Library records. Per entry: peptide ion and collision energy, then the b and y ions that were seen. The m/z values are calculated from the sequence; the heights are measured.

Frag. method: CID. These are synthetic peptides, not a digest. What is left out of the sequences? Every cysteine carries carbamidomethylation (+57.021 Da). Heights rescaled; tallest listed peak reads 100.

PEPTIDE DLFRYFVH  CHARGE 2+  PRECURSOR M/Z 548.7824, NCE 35
(156.077, 9) "y1"
(229.118, 2) "b2"
(255.145, 6) "y2"
(283.142, 1) "y4++"
(402.214, 3) "y3"
(421.713, 1) "b6++"
(434.727, 11) "y6++"
(471.248, 7) "b7++"
(491.269, 45) "y7++"
(532.288, 7) "b4"
(565.277, 3) "y4"
(695.351, 5) "b5"
(721.378, 5) "y5"
(842.420, 15) "b6"
(868.446, 7) "y6"
(941.488, 100) "b7"

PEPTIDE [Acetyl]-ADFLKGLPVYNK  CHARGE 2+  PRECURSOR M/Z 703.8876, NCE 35
(229.082, 2) "b2"
(261.156, 11) "y2"
(376.150, 56) "b3"
(424.219, 19) "y3"
(442.747, 1) "b8++"
(459.774, 6) "y8++"
(489.234, 22) "b4"
(492.282, 1) "b9++"
(516.316, 4) "y9++"
(523.287, 2) "y4"
(589.850, 31) "y10++"
(617.329, 2) "b5"
(620.340, 71) "y5"
(647.364, 12) "y11++"
(674.351, 18) "b6"
(733.424, 8) "y6"
(787.435, 28) "b7"
(790.446, 100) "y7"
(884.488, 2) "b8"
(918.541, 52) "y8"
(983.556, 14) "b9"
(1031.625, 12) "y9"
(1146.619, 9) "b10"
(1260.662, 4) "b11"

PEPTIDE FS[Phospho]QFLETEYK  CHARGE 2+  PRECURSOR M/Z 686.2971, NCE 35
(310.176, 32) "y2"
(315.074, 6) "b2"
(391.700, 2) "y6++"
(439.219, 8) "y3"
(443.133, 10) "b3"
(465.234, 4) "y7++"
(529.264, 8) "y8++"
(540.266, 100) "y4"
(590.201, 14) "b4"
(612.763, 8) "y9++"
(669.309, 94) "y5"
(703.285, 2) "b5"
(782.393, 51) "y6"
(832.328, 9) "b6"
(929.461, 44) "y7"
(933.375, 5) "b7"
(1057.520, 23) "y8"
(1062.418, 5) "b8"
(1224.518, 7) "y9"
(1225.481, 14) "b9"

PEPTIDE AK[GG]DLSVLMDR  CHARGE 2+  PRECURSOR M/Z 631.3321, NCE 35
(290.146, 11) "y2"
(314.182, 17) "b2"
(315.166, 3) "b5++"
(360.689, 3) "y6++"
(421.186, 32) "y3"
(429.209, 17) "b3"
(534.270, 54) "y4"
(542.293, 19) "b4"
(595.814, 16) "y9++"
(720.371, 54) "y6"
(728.394, 23) "b6"
(833.455, 34) "y7"
(841.478, 19) "b7"
(948.482, 100) "y8"
(972.518, 11) "b8"
(1087.545, 7) "b9"

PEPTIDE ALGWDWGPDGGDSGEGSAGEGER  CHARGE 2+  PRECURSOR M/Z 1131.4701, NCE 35
(361.183, 11) "y3"
(428.229, 5) "b4"
(490.226, 4) "y4"
(543.256, 21) "b5"
(547.247, 22) "y5"
(575.734, 8) "y12++"
(618.284, 17) "y6"
(690.269, 1) "y15++"
(705.316, 11) "y7"
(729.336, 27) "b6"
(738.795, 3) "y16++"
(762.338, 48) "y8"
(767.306, 9) "y17++"
(786.357, 22) "b7"
(860.346, 40) "y18++"
(883.410, 3) "b8"
(891.380, 12) "y9"
(917.859, 21) "y19++"
(948.402, 28) "y10"
(998.437, 31) "b9"
(1010.899, 22) "y20++"
(1035.434, 53) "y11"
(1039.410, 58) "y21++"
(1055.458, 6) "b10"
(1095.952, 8) "y22++"
(1112.480, 6) "b11"
(1150.461, 11) "y12"
(1207.482, 15) "y13"
(1227.506, 21) "b12"
(1264.504, 69) "y14"
(1314.539, 8) "b13"
(1371.560, 2) "b14"
(1379.531, 5) "y15"
(1476.583, 59) "y16"
(1500.603, 13) "b15"
(1533.605, 100) "y17"
(1557.624, 3) "b16"
(1644.656, 5) "b17"
(1715.693, 8) "b18"
(1719.684, 41) "y18"
(1772.715, 2) "b19"
(1834.711, 17) "y19"
(1901.757, 6) "b20"

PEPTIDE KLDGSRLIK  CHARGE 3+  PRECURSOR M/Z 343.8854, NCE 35
(130.602, 7) "y2++"
(147.113, 8) "y1"
(242.186, 3) "b2"
(251.137, 2) "b5++"
(260.197, 2) "y2"
(329.188, 2) "b6++"
(337.221, 43) "y6++"
(357.213, 6) "b3"
(385.730, 6) "b7++"
(394.735, 60) "y7++"
(442.272, 27) "b8++"
(451.277, 100) "y8++"
(501.267, 2) "b5"
(529.382, 2) "y4"

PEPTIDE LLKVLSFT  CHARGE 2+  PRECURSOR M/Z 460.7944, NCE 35
(227.175, 34) "b2"
(227.673, 4) "b4++"
(267.134, 15) "y2"
(347.710, 2) "y6++"
(354.166, 25) "y3"
(355.270, 9) "b3"
(401.265, 13) "b7++"
(454.339, 9) "b4"
(566.318, 13) "y5"
(567.423, 72) "b5"
(654.455, 15) "b6"
(694.413, 100) "y6"
(801.523, 45) "b7"
(807.497, 6) "y7"

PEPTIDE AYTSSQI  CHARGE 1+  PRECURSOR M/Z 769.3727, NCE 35
(235.108, 1) "b2"
(260.160, 6) "y2"
(336.155, 5) "b3"
(347.193, 7) "y3"
(423.187, 5) "b4"
(434.225, 9) "y4"
(510.219, 12) "b5"
(535.272, 35) "y5"
(638.278, 100) "b6"
(698.336, 4) "y6"